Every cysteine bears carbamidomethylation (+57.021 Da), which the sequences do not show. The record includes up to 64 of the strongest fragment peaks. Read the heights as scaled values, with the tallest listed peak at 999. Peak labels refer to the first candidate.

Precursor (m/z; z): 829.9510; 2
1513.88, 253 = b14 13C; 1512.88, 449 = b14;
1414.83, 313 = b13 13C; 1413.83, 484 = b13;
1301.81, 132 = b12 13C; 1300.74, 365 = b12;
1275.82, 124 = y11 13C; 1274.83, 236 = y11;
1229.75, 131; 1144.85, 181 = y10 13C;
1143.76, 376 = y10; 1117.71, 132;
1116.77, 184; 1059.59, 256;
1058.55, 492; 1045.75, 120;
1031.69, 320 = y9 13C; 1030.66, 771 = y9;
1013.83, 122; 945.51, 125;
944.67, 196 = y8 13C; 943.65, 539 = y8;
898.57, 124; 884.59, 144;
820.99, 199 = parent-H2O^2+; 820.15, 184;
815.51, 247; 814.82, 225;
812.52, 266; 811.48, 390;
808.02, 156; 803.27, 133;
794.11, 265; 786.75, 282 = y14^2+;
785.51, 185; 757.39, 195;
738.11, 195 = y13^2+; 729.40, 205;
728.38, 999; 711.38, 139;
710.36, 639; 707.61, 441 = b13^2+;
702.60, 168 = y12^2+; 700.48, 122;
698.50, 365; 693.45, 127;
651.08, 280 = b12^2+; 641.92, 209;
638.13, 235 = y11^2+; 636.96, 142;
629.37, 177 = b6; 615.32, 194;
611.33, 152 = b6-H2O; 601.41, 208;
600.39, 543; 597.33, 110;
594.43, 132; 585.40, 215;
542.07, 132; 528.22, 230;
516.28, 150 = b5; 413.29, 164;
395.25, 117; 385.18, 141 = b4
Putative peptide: SPAEMLSPRMSILVK (0.99)
Modified residues: none | Calculated mass: 1657.8895 Da | Share of listed intensity explained: 44% | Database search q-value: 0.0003

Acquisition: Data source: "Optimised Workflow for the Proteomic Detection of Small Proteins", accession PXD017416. Species of origin: Bacillus subtilis subsp. subtilis str. 168. Sample conditions: strain: 168 trp+; material: cells (intracellular proteins); extract: Lys-C digest; method: LTQ Orbitrap Elite, CID. These are CID spectra. The fragment scans are low resolution (about ±0.5 m/z).